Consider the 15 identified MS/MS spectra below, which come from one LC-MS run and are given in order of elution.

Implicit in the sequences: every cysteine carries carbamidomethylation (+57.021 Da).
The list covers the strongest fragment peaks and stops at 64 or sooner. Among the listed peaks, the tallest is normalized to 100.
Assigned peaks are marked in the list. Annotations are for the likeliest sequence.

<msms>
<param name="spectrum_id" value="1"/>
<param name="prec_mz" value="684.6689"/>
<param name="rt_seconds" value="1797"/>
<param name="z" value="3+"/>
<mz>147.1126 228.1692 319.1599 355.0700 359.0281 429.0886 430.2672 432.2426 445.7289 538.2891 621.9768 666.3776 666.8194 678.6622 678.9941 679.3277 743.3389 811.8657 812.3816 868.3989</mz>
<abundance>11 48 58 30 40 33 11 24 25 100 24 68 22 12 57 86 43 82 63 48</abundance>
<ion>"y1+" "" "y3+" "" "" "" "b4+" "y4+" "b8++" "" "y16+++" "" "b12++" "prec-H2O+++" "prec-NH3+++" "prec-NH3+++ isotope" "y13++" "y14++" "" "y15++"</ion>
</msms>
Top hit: STKLHAHDEANQCKIGDK
Probability correct: 90%
Formula: C84H138N28O30S; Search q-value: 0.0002; Stretches of unproven order: S1-T2, A6-D8, E9-Q12, C13-K14, G16-D17

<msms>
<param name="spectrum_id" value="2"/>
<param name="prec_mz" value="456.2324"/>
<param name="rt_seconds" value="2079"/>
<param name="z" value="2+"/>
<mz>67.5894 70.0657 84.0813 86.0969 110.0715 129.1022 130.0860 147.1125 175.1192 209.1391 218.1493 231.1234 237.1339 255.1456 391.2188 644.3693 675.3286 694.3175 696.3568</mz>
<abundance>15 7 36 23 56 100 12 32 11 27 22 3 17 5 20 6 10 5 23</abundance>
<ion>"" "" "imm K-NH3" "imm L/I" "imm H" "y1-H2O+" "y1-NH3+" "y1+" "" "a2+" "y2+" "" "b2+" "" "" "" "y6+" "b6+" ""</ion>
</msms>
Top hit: HVDLNDAK
Probability correct: 90%
Formula: C38H62N12O14; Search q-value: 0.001; Stretches of unproven order: H1-V2, D3-D6

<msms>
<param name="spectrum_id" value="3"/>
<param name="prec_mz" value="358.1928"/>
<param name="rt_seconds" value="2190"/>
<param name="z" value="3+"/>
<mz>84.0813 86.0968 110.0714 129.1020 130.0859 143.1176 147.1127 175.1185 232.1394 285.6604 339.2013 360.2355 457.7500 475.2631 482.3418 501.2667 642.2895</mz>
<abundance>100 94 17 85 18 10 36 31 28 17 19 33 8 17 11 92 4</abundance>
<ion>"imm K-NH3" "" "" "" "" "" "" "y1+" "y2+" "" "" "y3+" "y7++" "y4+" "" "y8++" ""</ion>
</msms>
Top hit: ASRPWDKGR
Probability correct: 99%
Formula: C46H73N17O13; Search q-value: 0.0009; Stretches of unproven order: R3-W5

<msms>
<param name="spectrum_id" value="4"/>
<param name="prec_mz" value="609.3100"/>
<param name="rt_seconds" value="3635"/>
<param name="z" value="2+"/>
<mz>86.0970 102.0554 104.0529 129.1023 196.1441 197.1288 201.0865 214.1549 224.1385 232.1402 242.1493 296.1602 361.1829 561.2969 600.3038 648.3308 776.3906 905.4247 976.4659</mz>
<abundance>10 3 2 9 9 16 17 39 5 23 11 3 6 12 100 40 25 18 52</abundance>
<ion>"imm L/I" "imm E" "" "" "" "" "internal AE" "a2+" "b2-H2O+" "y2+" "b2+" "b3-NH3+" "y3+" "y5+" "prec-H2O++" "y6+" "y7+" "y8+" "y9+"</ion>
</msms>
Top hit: QLAEQSSLEGR
Probability correct: 99%
Formula: C49H84N16O20; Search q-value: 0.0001; Stretches of unproven order: Q1-L2, S7-L8, G10-R11

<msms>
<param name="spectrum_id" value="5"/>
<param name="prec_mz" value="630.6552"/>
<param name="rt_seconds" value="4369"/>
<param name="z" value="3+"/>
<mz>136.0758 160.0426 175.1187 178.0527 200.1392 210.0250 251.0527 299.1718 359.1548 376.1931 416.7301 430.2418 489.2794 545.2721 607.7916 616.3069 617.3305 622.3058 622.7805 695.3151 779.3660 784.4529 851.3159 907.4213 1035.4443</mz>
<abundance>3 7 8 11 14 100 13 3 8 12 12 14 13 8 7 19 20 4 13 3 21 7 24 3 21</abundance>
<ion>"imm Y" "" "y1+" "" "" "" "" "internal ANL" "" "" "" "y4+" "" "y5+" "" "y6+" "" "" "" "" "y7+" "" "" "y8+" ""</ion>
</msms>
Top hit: AANLKQSAAQQYADASPR
Probability correct: 90%
Formula: C79H128N26O28; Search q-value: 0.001; Stretches of unproven order: A1-Q10, A15-P17

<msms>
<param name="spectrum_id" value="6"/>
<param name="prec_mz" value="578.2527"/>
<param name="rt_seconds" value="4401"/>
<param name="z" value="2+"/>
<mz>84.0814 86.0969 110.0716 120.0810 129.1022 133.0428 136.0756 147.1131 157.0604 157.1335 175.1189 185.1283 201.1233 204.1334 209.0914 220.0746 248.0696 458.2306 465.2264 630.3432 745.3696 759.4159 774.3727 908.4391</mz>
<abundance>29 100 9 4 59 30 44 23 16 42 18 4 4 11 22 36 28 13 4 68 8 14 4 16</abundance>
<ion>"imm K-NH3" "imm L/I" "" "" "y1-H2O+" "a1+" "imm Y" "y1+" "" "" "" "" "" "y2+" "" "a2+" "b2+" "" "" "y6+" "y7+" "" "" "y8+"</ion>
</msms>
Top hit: CSYDPDTLGK
Probability correct: 99%
Formula: C48H74N12O19S; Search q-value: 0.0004; Stretches of unproven order: C1-S2, P5-L8

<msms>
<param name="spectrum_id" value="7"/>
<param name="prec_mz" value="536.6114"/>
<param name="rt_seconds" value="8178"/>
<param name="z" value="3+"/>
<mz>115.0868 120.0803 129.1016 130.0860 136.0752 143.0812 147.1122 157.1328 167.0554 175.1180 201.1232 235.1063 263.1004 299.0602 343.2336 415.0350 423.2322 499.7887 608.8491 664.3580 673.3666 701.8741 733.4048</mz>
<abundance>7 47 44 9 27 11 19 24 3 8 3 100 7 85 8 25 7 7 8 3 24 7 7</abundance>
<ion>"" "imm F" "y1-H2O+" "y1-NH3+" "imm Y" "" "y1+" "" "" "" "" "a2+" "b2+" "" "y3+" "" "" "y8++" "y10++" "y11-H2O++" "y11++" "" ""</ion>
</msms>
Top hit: DFEFAHKYNLPVK
Probability correct: 90%
Formula: C77H110N18O20; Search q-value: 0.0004; Stretches of unproven order: D1-F2, F4-A5, H6-L10, P11-V12

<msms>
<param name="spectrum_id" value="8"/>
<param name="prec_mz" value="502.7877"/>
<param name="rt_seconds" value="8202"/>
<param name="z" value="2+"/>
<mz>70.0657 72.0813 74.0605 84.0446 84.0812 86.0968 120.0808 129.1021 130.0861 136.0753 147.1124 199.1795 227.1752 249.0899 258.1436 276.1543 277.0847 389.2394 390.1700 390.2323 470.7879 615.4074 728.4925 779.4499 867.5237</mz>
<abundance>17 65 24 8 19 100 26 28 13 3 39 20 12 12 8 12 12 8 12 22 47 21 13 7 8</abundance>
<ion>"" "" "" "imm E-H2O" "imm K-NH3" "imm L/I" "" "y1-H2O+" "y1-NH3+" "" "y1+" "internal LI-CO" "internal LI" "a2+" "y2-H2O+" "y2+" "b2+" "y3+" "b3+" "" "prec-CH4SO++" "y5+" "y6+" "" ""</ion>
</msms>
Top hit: M[Oxidation]ELILLEK
Probability correct: 99%
Formula: C45H81N9O14S; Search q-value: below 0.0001; Stretches of unproven order: M1-E2

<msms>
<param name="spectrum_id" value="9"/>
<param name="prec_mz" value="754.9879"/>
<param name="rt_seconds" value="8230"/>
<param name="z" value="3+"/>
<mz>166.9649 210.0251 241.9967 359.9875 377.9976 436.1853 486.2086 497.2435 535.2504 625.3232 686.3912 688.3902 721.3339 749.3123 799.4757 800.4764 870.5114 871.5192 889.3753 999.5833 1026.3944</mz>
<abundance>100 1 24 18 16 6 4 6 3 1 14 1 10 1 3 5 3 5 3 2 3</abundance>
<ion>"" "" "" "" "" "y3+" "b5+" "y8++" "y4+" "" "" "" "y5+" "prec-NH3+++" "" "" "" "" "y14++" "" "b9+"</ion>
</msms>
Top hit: SGGFHFDYDEDSGKWVCEK
Probability correct: 90%
Formula: C100H135N25O34S; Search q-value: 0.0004; Stretches of unproven order: S1-H5, F6-D9, E10-D11, S12-K14, C17-K19

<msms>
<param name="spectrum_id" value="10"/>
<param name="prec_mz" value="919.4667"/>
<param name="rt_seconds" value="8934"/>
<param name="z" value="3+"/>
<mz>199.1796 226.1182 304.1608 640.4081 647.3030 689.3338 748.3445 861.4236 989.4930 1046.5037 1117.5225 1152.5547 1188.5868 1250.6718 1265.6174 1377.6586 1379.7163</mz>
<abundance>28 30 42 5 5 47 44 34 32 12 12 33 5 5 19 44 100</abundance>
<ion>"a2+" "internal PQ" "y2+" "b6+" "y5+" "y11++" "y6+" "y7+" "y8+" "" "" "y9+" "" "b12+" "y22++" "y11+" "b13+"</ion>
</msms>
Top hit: ILSAVRPNGLNDEPQYQLTIDDER
Probability correct: 90%
Formula: C118H190N34O42; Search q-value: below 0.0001; Stretches of unproven order: S3-R6, P7-D12, P14-Q15, I20-D22, E23-R24

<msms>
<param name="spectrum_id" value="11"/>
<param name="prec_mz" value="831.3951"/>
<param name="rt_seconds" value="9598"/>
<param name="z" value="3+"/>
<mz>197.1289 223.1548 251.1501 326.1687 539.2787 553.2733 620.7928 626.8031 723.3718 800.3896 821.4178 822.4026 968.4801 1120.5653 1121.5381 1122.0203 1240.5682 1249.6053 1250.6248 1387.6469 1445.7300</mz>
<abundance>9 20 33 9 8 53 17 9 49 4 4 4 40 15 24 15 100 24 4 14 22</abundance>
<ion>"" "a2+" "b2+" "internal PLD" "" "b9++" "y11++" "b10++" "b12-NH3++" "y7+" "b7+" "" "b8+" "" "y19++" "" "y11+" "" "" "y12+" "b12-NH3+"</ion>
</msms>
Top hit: HLEQAELFHFPLDDAAHQSMR
Probability correct: 90%
Formula: C110H162N32O33S; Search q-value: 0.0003; Stretches of unproven order: H1-L2, E3-L7, P11-D14, A15-R21

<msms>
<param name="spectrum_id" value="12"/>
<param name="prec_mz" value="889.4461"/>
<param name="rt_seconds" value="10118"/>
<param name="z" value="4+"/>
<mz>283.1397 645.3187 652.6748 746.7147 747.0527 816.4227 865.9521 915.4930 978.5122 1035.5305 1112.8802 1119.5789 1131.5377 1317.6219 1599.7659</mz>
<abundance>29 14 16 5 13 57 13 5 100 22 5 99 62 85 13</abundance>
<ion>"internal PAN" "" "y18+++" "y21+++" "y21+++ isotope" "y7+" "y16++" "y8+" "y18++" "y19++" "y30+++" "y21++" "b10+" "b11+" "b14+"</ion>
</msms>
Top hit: FADLDLDRNAWPANPQVETATDKAVGQVQTQR
Probability correct: 90%
Formula: C153H240N46O52; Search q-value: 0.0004; Stretches of unproven order: F1-A2, D3-A10, P12-A13, P15-Q16, V17-A24, G26-R32

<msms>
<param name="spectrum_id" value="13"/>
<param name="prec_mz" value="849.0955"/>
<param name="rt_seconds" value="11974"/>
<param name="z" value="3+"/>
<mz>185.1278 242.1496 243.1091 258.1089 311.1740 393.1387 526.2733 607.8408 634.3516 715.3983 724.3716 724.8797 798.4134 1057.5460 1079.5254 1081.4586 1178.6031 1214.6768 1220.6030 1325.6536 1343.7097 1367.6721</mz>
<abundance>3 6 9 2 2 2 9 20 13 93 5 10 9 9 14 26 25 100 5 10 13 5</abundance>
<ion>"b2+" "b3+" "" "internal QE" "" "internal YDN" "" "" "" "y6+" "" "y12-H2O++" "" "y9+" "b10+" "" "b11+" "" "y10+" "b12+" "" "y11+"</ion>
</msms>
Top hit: ALGLQDMHNVVFYDNIPTLQEK
Probability correct: 90%
Formula: C114H177N29O35S; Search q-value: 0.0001; Stretches of unproven order: A1-L2, L4-V10, D14-I16, P17-K22
Probable second peptide in the scan: ANGLEPQELIATISSR [z=2] - 243.11 is b3+; 634.35 is y6+; 1214.68 is y11+; 1343.71 is y12+

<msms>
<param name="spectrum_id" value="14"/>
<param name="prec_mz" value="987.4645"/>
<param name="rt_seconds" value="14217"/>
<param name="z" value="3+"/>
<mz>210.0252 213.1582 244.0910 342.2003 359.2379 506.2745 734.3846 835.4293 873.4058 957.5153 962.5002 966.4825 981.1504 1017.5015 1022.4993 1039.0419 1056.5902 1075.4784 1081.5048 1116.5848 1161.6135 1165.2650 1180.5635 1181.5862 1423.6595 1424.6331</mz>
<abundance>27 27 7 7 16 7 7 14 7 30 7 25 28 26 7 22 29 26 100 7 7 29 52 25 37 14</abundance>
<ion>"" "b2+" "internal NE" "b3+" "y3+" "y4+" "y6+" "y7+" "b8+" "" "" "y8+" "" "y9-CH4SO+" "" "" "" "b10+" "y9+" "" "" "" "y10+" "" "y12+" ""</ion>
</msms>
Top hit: LVEAQSNMAMLTTFNEVDMTEVM[Oxidation]ALR
Probability correct: 90%
Formula: C124H206N32O43S4; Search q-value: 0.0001; Stretches of unproven order: L1-V2, A4-M8, A9-M10, L11-F14, N15-E16, E21-V22, A24-R26

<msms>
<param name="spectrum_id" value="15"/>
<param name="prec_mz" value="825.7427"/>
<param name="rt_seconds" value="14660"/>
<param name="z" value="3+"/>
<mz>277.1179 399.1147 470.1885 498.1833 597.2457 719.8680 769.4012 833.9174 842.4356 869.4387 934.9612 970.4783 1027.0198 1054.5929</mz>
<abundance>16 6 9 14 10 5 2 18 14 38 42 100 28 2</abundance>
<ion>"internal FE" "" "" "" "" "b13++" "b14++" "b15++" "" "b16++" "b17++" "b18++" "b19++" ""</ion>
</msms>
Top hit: RAGILDMFPQTAHVEAMALFEAG
Probability correct: 90%
Formula: C110H171N29O32S2; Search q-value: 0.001; Stretches of unproven order: R1-H13, F20-G23

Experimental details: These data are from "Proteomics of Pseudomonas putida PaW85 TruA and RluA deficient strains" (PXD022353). The material is from Pseudomonas putida KT2440. The sample: strain: PaW85 (KT2440 isogenic); material: whole cells; genotype: rluA deletion; medium: M9 glucose + casamino acids; time: mid-log phase. Digested with trypsin. What were the spectra measured on? LTQ Orbitrap XL.